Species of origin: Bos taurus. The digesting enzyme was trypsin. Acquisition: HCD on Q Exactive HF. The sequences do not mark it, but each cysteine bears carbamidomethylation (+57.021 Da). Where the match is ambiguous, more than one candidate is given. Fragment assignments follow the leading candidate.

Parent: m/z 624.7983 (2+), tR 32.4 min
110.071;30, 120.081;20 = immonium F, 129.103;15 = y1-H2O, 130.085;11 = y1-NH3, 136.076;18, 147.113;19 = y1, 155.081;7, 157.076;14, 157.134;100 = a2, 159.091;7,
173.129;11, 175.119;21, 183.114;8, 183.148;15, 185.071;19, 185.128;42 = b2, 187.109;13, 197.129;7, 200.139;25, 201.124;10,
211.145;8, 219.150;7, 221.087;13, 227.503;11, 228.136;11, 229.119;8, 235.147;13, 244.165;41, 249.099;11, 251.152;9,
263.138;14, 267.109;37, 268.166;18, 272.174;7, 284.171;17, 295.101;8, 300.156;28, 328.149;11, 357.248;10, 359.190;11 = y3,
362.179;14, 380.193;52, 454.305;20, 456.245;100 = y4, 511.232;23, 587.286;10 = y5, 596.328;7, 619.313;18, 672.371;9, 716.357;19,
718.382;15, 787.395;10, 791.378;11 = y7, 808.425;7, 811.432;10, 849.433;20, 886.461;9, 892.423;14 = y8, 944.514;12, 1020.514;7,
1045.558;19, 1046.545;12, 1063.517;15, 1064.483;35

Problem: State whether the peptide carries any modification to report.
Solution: No.

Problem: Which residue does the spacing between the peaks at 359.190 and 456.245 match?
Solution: It works out to 97.055, which fits proline (P) (residue mass 97.053).

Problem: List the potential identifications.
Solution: ALGDTGFMPPDK, high

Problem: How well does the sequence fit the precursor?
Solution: The calculated m/z equals 624.8001; accordingly, the error equals -2.9 ppm.

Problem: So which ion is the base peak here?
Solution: m/z: 157.134 | Ion: a2 | Description: the first 2 residues (AL), charge 1+, minus CO

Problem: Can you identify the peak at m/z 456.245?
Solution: m/z 456.245 is identified as y4, representing the last 4 residues (PPDK), charge 1+.